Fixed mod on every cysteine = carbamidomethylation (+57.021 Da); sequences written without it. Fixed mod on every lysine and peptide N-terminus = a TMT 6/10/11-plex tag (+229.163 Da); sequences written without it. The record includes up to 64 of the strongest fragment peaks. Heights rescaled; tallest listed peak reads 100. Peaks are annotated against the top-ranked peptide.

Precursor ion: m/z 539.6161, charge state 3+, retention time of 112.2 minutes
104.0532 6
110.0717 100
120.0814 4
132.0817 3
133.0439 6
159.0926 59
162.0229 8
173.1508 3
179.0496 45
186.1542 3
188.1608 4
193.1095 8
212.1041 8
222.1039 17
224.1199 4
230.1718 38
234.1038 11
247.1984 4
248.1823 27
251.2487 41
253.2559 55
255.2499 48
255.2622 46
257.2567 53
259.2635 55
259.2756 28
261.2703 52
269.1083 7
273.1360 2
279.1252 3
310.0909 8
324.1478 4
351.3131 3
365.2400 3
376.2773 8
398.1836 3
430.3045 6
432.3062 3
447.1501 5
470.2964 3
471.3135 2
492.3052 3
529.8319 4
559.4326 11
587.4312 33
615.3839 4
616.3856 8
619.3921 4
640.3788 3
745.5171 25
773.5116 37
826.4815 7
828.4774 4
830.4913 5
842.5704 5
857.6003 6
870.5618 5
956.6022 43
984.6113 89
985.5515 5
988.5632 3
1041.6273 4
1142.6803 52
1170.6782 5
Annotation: 179.0496 -> y1+ +C, 310.0909 -> y2+ +M, 447.1501 -> y3+ +H, 587.4312 -> b1+ +K, 773.5116 -> b2+ +W, 870.5618 -> b3+ +P, 984.6113 -> b4+ +N, 1170.6782 -> b5+ +W, 559.4326 -> a1+, 745.5171 -> a2+, 842.5704 -> a3+, 398.1836 -> internal WPN, 104.0532 -> immonium M, 110.0717 -> immonium H, 133.0439 -> immonium C(cam), 159.0926 -> immonium W, 230.1718 -> tag ion
Sequence: KWPNWHMC
Reliability: 0.99
Alternative assignments: -
Mods: only the fixed ones; Chemical formula: C69[13C]8H111N17[15N]2O15S2; Monoisotopic mass: 1615.8158 Da; Bond coverage: 7 of 7; From protein: Uncharacterized protein (MGAL_10B015329, A0A8B6FEK6); Taxon: Mytilus galloprovincialis; Precursor neutral mass: 1615.826 Da; Peptide ends: one end was not made by the enzyme

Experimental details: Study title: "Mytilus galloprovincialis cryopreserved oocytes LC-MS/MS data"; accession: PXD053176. The sample comes from Mytilus galloprovincialis. Protein cleavage by trypsin. Source instrument: LTQ Orbitrap Elite.